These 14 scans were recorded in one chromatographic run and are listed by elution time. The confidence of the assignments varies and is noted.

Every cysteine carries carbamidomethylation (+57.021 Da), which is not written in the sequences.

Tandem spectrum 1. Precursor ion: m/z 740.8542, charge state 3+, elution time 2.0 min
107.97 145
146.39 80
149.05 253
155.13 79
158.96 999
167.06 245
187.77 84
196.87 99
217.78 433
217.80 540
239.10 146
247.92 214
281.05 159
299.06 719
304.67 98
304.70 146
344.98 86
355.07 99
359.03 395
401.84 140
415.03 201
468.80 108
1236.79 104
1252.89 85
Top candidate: not identified
Neutral mass: 2219.541 Da

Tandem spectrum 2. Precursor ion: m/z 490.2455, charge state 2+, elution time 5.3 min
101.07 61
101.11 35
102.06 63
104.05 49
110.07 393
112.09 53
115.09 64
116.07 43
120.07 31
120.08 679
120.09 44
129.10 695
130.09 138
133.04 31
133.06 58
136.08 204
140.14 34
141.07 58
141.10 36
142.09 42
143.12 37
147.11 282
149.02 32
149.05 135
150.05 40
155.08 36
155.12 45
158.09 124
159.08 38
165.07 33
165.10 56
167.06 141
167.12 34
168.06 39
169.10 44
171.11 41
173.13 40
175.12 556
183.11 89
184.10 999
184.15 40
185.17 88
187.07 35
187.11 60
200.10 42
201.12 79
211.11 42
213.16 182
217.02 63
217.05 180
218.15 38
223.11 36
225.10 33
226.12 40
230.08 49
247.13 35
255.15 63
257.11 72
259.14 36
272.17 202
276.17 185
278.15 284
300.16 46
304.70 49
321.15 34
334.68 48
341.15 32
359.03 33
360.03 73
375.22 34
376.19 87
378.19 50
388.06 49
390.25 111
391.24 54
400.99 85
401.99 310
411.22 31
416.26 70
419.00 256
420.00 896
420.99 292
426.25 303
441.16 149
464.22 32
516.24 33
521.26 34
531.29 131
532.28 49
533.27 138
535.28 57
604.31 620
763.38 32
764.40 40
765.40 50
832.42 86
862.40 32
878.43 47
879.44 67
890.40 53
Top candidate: FK(succ)AQETR
Estimated confidence: fair
Neutral mass: 978.476 Da
Peak annotations:
- y1 +R, 175.12
- y2 +T, 276.17
- y4 +QE, 533.27
- y5 +A, 604.31
- y6 +K(succ), 832.42
- b2 +FK(succ), 376.19
- y1-NH3, 158.09
- y2-NH3, 259.14
- y4-NH3, 516.24
- imm(Q), 101.07
- imm(E), 102.06
- imm(R-NH3), 112.09
- imm(F), 120.08

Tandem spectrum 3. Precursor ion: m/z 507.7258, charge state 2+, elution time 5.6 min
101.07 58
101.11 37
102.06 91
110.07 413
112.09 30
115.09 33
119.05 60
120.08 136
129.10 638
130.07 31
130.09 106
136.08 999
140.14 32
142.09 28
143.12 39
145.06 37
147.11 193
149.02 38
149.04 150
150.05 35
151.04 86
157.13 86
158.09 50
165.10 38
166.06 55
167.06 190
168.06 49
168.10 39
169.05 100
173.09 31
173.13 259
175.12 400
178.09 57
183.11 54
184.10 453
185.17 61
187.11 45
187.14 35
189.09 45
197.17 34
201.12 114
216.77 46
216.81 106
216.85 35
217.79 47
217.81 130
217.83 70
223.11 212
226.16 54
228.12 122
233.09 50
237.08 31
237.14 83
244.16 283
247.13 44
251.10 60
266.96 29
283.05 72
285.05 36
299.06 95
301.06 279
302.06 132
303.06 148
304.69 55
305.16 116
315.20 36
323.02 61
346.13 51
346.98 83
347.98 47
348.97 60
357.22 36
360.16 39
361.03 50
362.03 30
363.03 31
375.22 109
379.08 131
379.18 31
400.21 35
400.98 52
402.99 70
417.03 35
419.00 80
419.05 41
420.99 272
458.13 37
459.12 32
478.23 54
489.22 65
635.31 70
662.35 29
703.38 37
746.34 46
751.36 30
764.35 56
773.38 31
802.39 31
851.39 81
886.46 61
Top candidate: YSEEMK(succ)K
Estimated confidence: good
Chemical formula: C43H67N9O17S
Calculated mass: 1013.4376 Da
Error: -0.5 ppm
Taxon: Mus musculus
Neutral mass: 1013.437 Da
Peak annotations:
- y1 +K, 147.11
- y2 +K(succ), 375.22
- y4 +EM, 635.31
- y5 +E, 764.35
- y6 +S, 851.39
- b2 +YS, 251.10
- y1-H2O, 129.10
- y1-NH3, 130.09
- y2-H2O, 357.22
- y5-H2O, 746.34
- b2-H2O, 233.09
- a2, 223.11
- internal SEE, 346.13
- imm(K), 101.11
- imm(E), 102.06
- imm(Y), 136.08

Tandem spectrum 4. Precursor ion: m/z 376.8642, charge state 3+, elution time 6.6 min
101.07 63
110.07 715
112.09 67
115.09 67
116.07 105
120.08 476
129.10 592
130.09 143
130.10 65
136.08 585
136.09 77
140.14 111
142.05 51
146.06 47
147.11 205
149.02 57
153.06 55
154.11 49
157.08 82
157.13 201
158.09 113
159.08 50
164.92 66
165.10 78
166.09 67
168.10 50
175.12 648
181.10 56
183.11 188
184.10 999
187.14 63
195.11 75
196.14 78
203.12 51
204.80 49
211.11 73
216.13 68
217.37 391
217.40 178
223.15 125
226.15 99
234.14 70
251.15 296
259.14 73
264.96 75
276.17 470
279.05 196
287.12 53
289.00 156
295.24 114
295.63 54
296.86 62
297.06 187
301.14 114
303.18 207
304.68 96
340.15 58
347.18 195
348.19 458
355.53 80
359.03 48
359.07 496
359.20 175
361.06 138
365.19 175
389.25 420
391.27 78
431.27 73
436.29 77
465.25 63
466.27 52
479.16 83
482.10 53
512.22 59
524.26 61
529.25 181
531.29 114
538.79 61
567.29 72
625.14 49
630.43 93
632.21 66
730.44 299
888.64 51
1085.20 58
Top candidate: unidentified
Neutral mass: 1127.571 Da

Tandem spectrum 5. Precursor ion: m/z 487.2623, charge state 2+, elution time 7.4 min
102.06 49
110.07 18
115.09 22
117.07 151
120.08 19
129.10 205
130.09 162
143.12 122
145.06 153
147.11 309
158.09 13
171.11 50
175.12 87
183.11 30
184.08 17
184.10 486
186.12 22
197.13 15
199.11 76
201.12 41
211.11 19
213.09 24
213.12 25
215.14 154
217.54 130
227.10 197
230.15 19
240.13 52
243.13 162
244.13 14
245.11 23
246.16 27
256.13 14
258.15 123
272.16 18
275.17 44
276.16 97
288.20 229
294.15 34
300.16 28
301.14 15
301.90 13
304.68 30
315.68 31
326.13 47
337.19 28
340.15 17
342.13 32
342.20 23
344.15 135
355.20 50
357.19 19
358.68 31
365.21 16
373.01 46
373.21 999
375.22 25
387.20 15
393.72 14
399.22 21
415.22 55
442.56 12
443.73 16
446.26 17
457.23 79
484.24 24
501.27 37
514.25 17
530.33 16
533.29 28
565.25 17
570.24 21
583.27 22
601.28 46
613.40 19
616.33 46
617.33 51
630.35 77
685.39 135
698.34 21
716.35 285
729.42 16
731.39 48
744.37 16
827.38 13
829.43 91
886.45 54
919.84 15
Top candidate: LETPSAK(succ)K
Estimated confidence: good
Chemical formula: C42H72N10O16
Calculated mass: 972.5128 Da
Error: -2.8 ppm
Taxon: Mus musculus
Neutral mass: 972.510 Da
Peak annotations:
- y1 +K, 147.11
- y2 +K(succ), 375.22
- y3 +A, 446.26
- y4 +S, 533.29
- y5 +P, 630.35
- y5 2+, 315.68
- y6 +T, 731.39
- b2 +LE, 243.13
- y1-H2O, 129.10
- y1-NH3, 130.09
- y4-H2O 2+, 258.15
- y6-H2O 2+, 357.19
- a2, 215.14
- imm(E), 102.06

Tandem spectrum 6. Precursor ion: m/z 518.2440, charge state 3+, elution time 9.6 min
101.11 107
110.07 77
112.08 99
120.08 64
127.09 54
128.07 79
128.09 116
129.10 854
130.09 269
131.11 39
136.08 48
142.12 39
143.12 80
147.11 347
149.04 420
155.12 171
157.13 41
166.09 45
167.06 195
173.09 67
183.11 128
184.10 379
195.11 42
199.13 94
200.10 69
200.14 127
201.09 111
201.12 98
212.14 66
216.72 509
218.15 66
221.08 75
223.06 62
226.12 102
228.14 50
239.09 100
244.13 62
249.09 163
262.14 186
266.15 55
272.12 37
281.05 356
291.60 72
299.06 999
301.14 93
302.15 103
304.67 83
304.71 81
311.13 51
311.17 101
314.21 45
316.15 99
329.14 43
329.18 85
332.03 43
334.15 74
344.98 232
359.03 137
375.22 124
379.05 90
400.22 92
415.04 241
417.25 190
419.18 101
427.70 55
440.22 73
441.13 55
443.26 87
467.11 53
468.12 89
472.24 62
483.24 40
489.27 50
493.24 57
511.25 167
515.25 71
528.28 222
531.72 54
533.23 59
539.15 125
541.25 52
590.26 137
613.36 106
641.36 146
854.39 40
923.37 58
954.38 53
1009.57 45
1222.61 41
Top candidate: unassigned
Neutral mass: 1551.710 Da

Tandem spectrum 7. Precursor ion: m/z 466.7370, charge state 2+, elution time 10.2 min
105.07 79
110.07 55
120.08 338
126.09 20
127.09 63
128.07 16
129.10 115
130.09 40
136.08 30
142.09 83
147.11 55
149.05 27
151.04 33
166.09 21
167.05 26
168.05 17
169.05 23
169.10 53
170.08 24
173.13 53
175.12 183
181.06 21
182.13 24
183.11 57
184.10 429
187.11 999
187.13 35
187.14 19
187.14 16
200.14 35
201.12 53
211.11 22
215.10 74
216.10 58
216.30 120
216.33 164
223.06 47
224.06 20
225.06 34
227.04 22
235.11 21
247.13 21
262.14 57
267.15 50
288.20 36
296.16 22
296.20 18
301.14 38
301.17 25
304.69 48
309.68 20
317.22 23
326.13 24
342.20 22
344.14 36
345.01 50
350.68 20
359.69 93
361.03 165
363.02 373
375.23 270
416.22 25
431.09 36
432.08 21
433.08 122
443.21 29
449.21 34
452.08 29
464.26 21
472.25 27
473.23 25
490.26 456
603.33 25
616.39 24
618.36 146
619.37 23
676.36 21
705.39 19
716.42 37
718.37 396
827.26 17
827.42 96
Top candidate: DVK(succ)DSIR
Estimated confidence: fair
Neutral mass: 931.459 Da
Peak annotations:
- y1 +R, 175.12
- y2 +I, 288.20
- y3 +S, 375.23
- y4 +D, 490.26
- y5 +K(succ), 718.37
- y5 2+, 359.69
- b2 +DV, 215.10
- b3 +K(succ), 443.21
- y4-H2O, 472.25
- y4-NH3, 473.23
- y5-H2O 2+, 350.68
- a2, 187.11

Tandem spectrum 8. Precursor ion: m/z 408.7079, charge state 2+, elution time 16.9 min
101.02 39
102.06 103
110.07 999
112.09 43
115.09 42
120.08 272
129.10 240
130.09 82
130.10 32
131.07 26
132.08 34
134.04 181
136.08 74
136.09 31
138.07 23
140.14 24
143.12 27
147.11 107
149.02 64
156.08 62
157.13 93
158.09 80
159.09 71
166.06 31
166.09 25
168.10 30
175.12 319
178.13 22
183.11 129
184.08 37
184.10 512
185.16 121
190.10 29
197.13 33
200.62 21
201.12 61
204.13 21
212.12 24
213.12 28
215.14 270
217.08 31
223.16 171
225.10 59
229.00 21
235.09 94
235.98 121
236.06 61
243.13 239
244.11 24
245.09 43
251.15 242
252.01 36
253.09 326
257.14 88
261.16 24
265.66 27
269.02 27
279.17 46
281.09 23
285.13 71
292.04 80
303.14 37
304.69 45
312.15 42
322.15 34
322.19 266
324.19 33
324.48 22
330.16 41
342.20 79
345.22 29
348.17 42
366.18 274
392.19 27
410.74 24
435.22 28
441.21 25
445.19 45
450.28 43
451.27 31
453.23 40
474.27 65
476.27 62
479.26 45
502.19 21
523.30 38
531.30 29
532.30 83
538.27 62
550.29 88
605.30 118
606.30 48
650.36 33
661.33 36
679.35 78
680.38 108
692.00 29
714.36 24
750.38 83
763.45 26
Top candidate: unidentified
Neutral mass: 815.401 Da

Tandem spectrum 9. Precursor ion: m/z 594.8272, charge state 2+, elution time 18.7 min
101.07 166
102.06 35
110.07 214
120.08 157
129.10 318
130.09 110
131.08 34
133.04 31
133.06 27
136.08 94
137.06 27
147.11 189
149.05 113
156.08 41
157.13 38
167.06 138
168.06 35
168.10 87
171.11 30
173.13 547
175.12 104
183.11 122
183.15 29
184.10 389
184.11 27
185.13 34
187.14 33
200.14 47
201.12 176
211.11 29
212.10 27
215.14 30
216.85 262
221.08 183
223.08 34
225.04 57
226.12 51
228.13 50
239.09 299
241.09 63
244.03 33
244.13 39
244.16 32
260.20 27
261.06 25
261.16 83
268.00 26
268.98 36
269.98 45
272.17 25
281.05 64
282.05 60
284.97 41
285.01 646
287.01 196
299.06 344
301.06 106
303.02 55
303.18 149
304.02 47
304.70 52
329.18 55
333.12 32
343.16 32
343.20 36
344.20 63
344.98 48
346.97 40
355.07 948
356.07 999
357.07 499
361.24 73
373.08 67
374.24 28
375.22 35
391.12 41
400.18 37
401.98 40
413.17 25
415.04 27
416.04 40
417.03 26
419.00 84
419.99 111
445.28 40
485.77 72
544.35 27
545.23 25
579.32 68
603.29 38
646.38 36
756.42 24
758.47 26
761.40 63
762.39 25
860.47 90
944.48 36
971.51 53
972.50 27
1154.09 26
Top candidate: SIQVDGK(succ)TIK
Estimated confidence: good
Chemical formula: C51H89N13O19
Calculated mass: 1187.6398 Da
Error: +0.1 ppm
Neutral mass: 1187.640 Da
Peak annotations:
- y1 +K, 147.11
- y2 +I, 260.20
- y3 +T, 361.24
- y5 +GK(succ), 646.38
- y6 +D, 761.40
- y7 +V, 860.47
- b2 +SI, 201.12
- b3 +Q, 329.18
- y1-H2O, 129.10
- y1-NH3, 130.09
- y8-NH3, 971.51
- y8-H2O 2+, 485.77
- b2-H2O, 183.11
- a2, 173.13
- imm(Q), 101.07

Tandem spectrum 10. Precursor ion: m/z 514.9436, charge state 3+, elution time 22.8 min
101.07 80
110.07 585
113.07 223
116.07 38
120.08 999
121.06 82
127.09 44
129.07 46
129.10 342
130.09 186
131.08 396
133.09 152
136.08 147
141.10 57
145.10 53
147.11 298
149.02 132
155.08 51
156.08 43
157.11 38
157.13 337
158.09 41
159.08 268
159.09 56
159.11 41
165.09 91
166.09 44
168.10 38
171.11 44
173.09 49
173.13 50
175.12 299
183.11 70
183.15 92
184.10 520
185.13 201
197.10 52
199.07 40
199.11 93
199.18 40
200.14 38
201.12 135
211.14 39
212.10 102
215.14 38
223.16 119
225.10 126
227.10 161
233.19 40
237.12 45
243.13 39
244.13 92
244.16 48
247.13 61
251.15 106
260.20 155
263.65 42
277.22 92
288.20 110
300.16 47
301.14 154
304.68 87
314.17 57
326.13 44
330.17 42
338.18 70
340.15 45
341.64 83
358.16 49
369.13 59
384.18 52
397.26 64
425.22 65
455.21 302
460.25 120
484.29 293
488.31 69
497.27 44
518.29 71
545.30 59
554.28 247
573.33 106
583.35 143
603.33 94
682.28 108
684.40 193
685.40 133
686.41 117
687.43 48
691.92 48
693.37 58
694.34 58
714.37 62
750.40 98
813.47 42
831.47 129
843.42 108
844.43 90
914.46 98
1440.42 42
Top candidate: GTPEK(succ)VFTVSHIK
Estimated confidence: firm
Chemical formula: C70H111N17O22
Calculated mass: 1541.8090 Da
Error: +0.0 ppm
Taxon: Mus musculus
Neutral mass: 1541.809 Da
Peak annotations:
- y1 +K, 147.11
- y2 +I, 260.20
- y3 +H, 397.26
- y4 +S, 484.29
- y5 +V, 583.35
- y6 +T, 684.40
- y7 +F, 831.47
- b2 +GT, 159.08
- y1-H2O, 129.10
- y1-NH3, 130.09
- b6-H2O, 694.34
- a2, 131.08
- internal SHI, 338.18
- internal TVSH, 425.22
- internal PEK(succ), 455.21
- internal PEK(succ)V, 554.28
- imm(H), 110.07
- imm(F), 120.08

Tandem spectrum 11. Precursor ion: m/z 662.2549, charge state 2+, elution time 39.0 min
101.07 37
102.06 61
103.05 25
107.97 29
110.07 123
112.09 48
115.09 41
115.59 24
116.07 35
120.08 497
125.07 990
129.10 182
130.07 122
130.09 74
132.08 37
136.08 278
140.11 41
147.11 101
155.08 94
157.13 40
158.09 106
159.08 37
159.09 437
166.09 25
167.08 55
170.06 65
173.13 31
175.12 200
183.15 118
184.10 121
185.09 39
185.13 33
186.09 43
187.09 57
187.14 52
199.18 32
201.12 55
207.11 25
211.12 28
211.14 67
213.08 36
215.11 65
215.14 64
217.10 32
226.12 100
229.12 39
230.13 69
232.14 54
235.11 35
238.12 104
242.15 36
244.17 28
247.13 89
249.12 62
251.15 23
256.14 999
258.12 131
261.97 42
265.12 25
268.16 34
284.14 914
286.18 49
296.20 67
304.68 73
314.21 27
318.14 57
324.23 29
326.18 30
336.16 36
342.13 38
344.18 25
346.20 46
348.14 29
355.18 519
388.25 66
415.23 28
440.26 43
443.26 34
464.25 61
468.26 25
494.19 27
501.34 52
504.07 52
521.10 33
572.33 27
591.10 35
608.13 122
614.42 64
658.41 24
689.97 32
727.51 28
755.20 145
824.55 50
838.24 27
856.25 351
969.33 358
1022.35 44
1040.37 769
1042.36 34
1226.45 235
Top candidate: no reliable match
Neutral mass: 1322.495 Da

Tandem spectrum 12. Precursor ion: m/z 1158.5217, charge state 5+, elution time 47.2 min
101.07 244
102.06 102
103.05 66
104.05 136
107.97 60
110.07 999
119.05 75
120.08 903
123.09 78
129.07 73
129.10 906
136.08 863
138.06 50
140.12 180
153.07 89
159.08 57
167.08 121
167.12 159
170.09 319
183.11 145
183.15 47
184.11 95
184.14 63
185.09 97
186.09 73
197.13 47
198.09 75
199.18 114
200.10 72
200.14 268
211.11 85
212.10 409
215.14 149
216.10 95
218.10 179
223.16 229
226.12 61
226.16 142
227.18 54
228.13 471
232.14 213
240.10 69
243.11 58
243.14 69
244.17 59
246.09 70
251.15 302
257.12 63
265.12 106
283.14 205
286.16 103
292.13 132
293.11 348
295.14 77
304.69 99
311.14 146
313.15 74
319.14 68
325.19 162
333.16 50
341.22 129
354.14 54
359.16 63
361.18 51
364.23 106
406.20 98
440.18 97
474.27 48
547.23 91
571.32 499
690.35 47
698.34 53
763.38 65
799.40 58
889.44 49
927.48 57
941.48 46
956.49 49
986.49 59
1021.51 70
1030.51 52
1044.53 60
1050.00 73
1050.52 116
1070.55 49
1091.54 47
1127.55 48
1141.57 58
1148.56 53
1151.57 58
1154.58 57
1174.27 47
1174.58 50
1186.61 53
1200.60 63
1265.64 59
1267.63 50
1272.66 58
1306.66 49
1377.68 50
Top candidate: unassigned
Neutral mass: 5787.572 Da

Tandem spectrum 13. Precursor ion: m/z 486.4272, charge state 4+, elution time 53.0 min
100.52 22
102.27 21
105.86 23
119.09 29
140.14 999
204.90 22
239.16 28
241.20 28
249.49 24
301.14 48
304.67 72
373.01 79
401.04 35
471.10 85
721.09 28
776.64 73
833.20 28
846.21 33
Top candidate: no peptide assigned
Neutral mass: 1941.680 Da

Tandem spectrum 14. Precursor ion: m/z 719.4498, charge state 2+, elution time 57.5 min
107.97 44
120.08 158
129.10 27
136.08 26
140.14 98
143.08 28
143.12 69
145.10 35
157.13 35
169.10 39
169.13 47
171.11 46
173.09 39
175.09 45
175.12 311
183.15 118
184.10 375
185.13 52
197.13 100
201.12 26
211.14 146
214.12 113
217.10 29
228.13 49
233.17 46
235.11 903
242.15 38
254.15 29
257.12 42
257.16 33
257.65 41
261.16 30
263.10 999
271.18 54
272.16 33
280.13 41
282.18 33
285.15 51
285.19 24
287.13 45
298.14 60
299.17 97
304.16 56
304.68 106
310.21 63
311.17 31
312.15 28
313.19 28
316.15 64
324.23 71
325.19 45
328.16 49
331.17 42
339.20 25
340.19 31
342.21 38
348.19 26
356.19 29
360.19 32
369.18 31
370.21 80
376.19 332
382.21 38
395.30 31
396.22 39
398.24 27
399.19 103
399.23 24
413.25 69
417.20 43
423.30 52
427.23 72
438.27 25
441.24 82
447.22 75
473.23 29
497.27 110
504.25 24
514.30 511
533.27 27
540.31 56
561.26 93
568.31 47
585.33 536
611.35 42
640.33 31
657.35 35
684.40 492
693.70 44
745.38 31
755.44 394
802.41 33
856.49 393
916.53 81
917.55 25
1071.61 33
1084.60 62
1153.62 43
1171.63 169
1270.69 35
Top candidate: unknown
Neutral mass: 1436.885 Da

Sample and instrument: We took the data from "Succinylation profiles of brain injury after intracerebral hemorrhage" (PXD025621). Sample origin: Mus musculus. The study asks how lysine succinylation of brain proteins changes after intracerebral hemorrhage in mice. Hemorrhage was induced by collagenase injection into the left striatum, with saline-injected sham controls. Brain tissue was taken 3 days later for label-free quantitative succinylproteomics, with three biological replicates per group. Sample conditions: strain: C57BL/6; material: brain tissue; treatment: sham (saline injection); time: 3 days after surgery; extract: succinyllysine-enriched peptides. Digestion: trypsin. Tandem mass spectra were obtained on Q Exactive HF by means of HCD fragmentation.